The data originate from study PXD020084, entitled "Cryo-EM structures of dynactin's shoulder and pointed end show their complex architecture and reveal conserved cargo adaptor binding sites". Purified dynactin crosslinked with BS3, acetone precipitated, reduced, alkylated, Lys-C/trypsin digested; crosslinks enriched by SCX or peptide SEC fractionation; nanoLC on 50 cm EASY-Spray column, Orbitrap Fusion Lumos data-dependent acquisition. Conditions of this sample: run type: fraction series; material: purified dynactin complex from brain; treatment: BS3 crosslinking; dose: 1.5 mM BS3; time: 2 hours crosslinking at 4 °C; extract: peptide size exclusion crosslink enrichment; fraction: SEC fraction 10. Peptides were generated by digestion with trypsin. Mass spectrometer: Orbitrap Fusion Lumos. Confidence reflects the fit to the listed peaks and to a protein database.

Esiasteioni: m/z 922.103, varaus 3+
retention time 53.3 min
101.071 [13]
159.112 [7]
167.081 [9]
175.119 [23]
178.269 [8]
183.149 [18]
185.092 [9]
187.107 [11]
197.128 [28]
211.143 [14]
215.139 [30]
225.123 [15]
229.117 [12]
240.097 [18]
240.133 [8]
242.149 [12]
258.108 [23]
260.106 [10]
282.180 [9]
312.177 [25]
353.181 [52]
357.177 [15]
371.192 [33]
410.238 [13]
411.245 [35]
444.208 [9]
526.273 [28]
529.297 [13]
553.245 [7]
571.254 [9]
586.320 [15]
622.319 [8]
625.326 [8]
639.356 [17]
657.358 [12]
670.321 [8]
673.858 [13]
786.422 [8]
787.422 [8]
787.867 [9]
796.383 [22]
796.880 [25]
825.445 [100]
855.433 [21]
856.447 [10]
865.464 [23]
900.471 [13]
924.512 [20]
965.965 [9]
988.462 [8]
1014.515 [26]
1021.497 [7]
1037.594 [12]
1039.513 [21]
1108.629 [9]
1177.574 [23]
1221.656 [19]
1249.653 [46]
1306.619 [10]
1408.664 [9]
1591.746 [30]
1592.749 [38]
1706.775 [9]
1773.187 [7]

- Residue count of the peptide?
  Peptide length = 23 residues.

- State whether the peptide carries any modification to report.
  No reportable modification.

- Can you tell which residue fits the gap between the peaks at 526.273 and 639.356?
  Observed 113.083, residue mass 113.084, matched to leucine or isoleucine (L/I).

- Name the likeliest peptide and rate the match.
  EIQMSVEQIDPSTEYNNFIDVHR (prob. 98%)

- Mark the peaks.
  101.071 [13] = imm. Q
159.112 [7] = none
167.081 [9] = none
175.119 [23] = y1
178.269 [8] = none
183.149 [18] = none
185.092 [9] = none
187.107 [11] = none
197.128 [28] = none
211.143 [14] = none
215.139 [30] = a2
225.123 [15] = b2-H2O
229.117 [12] = none
240.097 [18] = none
240.133 [8] = none
242.149 [12] = none
258.108 [23] = none
260.106 [10] = none
282.180 [9] = none
312.177 [25] = y2
353.181 [52] = b3-H2O
357.177 [15] = VEQ internal
371.192 [33] = b3
410.238 [13] = none
411.245 [35] = y3
444.208 [9] = SVEQ internal
526.273 [28] = y4
529.297 [13] = none
553.245 [7] = none
571.254 [9] = b5-H2O
586.320 [15] = none
622.319 [8] = none
625.326 [8] = none
639.356 [17] = y5
657.358 [12] = none
670.321 [8] = b6-H2O
673.858 [13] = none
786.422 [8] = y6
787.422 [8] = none
787.867 [9] = y13-NH3++
796.383 [22] = y13++
796.880 [25] = y13++ M+1
825.445 [100] = none
855.433 [21] = none
856.447 [10] = none
865.464 [23] = none
900.471 [13] = y7
924.512 [20] = none
965.965 [9] = none
988.462 [8] = none
1014.515 [26] = y8
1021.497 [7] = none
1037.594 [12] = none
1039.513 [21] = none
1108.629 [9] = none
1177.574 [23] = y9
1221.656 [19] = none
1249.653 [46] = none
1306.619 [10] = y10
1408.664 [9] = none
1591.746 [30] = y13
1592.749 [38] = y13 M+1
1706.775 [9] = y14
1773.187 [7] = none

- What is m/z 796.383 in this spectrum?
  Assignment for m/z 796.383: y13++, i.e. the last 13 residues (PSTEYNNFIDVHR), charge 2+.

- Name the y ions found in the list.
  y1, y2, y3, y4, y5, y6, y7, y8, y9, y10, y13 and y14.

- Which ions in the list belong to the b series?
  b3.